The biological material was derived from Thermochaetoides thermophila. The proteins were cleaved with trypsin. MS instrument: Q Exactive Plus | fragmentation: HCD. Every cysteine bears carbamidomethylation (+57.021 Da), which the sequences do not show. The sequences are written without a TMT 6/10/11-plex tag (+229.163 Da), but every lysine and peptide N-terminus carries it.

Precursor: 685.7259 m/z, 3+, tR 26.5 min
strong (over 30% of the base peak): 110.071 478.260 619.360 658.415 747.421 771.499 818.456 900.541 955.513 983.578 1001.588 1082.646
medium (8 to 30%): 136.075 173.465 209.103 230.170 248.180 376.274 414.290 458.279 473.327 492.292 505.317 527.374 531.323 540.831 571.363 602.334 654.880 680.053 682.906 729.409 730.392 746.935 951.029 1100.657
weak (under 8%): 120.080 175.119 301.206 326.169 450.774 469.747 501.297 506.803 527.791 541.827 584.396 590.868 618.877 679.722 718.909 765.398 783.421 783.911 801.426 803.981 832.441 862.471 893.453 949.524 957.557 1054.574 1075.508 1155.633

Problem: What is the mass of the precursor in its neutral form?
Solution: 2054.156 Da [(m/z − 1.00728) × 3].

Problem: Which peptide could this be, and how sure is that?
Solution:
1) ALLMLETVHAQNEK, 99%

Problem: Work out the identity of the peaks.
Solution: 110.071 -> imm. H; 209.103 -> int. HA; 230.170 -> intact tag; 301.206 -> b1; 376.274 -> y1; 414.290 -> b2; 469.747 -> y6-17(2+); 478.260 -> y6(2+); 505.317 -> y2; 527.374 -> b3; 527.791 -> y7(2+); 602.334 -> y3-17; 619.360 -> y3; 654.880 -> b10(2+); 658.415 -> b4; 679.722 -> precursor-18(3+); 680.053 -> precursor-17(3+); 718.909 -> b11(2+); 729.409 -> y4-18; 730.392 -> y4-17; 747.421 -> y4; 771.499 -> b5; 801.426 -> y5-17; 818.456 -> y5; 900.541 -> b6; 955.513 -> y6; 983.578 -> b7-18; 1001.588 -> b7; 1054.574 -> y7; 1082.646 -> b8-18; 1100.657 -> b8; 1155.633 -> y8

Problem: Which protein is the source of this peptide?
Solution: Replication factor C subunit 5 (CTHT_0013780, G0S1J1, Chaetomium thermophilum), residues 226 to 239.

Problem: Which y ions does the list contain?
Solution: y1, y2, y3, y4, y5, y6, y7 and y8.